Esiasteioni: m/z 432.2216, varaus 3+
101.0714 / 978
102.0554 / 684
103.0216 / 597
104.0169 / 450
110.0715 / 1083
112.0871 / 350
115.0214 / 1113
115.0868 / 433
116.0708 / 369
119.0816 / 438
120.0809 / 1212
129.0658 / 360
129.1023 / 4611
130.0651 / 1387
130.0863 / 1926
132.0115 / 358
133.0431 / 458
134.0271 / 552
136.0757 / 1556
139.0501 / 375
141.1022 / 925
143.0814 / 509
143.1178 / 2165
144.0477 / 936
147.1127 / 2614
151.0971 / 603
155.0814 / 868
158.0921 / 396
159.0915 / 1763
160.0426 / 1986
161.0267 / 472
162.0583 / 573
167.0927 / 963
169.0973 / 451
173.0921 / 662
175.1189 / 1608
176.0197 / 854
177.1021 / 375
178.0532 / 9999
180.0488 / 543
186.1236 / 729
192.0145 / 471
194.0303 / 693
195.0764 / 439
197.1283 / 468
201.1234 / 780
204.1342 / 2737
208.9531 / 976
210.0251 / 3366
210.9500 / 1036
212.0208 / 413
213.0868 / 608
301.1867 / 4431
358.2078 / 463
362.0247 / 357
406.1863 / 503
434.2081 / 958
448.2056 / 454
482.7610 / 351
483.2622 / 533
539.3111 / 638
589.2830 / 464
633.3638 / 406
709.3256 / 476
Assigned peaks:
imm. E: 102.06
imm. H: 110.07
y1-H2O: 129.10
y1-NH3: 130.09
y1: 147.11
y3(2+): 151.10
imm. W: 159.09
y2-H2O: 186.12
y2: 204.13
y3: 301.19
b7(2+): 448.21
b6: 709.33
Best hit: AKH(cam)EGEWVPGK
Estimated probability: 0.45
Alternatives: (cam)-AKHEGEWVPGK (0.20); AK(cam)HEGEWVPGK (0.05); AKHEGE(cam)WVPGK (0.05); none of these (0.25)
These differ only in where the modification sits.
Observed mass: 1293.643 Da

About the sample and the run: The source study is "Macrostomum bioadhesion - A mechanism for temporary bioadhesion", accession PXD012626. The sample was prepared from Macrostomum lignano. Recorded for this sample: strain: DV1; material: adhesive footprints. Digestion was done with trypsin. MS2 spectra: HCD, acquired on Q Exactive.